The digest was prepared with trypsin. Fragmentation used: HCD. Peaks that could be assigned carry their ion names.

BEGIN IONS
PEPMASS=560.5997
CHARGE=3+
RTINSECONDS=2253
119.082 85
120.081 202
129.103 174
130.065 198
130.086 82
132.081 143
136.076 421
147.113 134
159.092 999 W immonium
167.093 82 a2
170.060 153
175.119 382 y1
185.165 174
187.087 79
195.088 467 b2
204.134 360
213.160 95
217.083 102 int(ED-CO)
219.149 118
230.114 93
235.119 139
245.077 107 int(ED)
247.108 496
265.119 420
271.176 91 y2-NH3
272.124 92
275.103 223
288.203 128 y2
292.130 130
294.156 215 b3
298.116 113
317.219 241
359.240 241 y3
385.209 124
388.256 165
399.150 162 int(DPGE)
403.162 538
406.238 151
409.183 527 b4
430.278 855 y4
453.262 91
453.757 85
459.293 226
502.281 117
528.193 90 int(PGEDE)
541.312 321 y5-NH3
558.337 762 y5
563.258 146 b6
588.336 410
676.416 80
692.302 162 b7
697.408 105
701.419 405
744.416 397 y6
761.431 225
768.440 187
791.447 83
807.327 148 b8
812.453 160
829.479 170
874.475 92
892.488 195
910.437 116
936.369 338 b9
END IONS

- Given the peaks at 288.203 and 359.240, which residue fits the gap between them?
  gap=71.037; residue=alanine (A); residue mass=71.037

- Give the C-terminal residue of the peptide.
  R, arginine.

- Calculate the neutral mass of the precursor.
  1678.777 Da, obtained as 3 × (m/z − 1.00728).

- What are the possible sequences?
  GHVDPGEDEWQAAIR (secure)
Probable second peptide in the scan: EYQLEAAIGK, charge 2, m/z 561.30; its peaks: y1 147.11, y2 204.13, y3 317.22, y4 388.26, y5 459.29, y6 588.34, y7 701.42, y8 829.48